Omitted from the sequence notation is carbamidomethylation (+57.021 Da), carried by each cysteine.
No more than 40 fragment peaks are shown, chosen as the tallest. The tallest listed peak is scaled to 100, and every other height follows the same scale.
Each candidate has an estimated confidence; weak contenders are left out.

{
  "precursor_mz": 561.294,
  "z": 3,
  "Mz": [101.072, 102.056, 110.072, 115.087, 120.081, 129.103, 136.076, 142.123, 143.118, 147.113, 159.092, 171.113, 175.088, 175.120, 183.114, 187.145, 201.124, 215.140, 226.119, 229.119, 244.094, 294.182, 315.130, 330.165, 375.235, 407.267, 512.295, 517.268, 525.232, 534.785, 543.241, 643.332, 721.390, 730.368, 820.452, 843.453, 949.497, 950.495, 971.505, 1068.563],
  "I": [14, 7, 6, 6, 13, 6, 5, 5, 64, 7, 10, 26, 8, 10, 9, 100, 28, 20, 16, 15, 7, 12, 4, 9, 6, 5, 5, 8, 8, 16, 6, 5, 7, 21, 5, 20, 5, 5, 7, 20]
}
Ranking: {"TLDLGNPQLSMHSIR": "99%"}
Molecular formula: C71H120N22O23S | Calculated monoisotopic mass: 1680.8617 Da | Matched intensity: 75% | From protein: aspartyl aminopeptidase (NCU00122, Q7RYK7) | Residues: 491-505 | Protein's organism: Neurospora crassa | Precursor neutral mass: 1680.860 Da | Order taken from the database: T1-L2, L4-N6, S13-I14
Assigned peaks: 101.072 -> imm(Q) | 110.072 -> imm(H) | 143.118 -> internal LG-CO | 171.113 -> internal LG | 175.120 -> y1 | 183.114 -> internal LS-H2O | 187.145 -> a2 | 201.124 -> internal LS | 215.140 -> b2 | 226.119 -> internal PQ | 229.119 -> internal LD | 330.165 -> b3 | 375.235 -> y3 | 512.295 -> y4 | 534.785 -> y9^2 | 643.332 -> y5 | 730.368 -> y6 | 843.453 -> y7 | 971.505 -> y8 | 1068.563 -> y9

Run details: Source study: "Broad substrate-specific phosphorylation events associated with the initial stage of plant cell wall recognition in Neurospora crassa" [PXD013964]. Species: Neurospora crassa. Sample details: strain: FGSC 2489; genotype: wild type; medium: Vogel's salts, pre-grown on 2% sucrose; treatment: D-xylose; dose: 2 mM; time: 2 minute. Cleaved with trypsin. Recorded on Q Exactive.